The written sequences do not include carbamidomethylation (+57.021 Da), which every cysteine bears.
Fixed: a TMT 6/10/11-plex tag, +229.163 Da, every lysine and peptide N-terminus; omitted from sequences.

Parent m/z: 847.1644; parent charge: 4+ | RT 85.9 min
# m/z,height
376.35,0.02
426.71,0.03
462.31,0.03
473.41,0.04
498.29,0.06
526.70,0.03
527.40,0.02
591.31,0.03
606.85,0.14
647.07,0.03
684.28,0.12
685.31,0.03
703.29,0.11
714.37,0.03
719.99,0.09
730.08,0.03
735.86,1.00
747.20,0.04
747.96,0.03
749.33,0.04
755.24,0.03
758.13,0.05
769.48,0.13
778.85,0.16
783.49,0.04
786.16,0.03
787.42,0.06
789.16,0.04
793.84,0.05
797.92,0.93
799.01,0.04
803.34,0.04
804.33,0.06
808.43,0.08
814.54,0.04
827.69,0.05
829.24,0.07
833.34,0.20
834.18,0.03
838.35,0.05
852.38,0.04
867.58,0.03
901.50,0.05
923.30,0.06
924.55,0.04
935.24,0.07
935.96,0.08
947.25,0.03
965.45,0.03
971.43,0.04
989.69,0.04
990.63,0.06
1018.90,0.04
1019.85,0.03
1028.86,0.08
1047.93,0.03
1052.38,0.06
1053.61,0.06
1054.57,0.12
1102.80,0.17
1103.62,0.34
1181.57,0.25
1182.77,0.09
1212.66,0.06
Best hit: VPEEPAAEEPAS(ph)PEESSGLSLLHQESK, 80%; or VPEEPAAEEPASPEES(ph)SGLSLLHQESK, 10%
Protein's organism: Homo sapiens; Observed mass: 3384.628 Da
Peak annotations (best match): y(4) 719.99; y(16)++ 1018.90; y(17)++ 1054.57; y(18)+++ 735.86; y(19)+++ 778.85; b(4) 684.28; b(6) 852.38; b(7) 923.30; b(8) 1052.38; b(9) 1181.57; y(4)-NH3 or y(17)+++ 703.29; y(15)++ or b(15)++ 935.96; y(18)++ or b(20)-H3PO4++ 1102.80; b(4) isotope 685.31; b(9) isotope 1182.77

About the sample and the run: The material is from Homo sapiens. Sample conditions: strain: HEK293T; material: cells; extract: phosphopeptide enrichment (Fe-NTA); fraction: 5. Protein cleavage by trypsin. The peptide ions were fragmented by CID; the mass spectrometer was Orbitrap Fusion Lumos. Expect fragment mass errors of up to 0.5 m/z.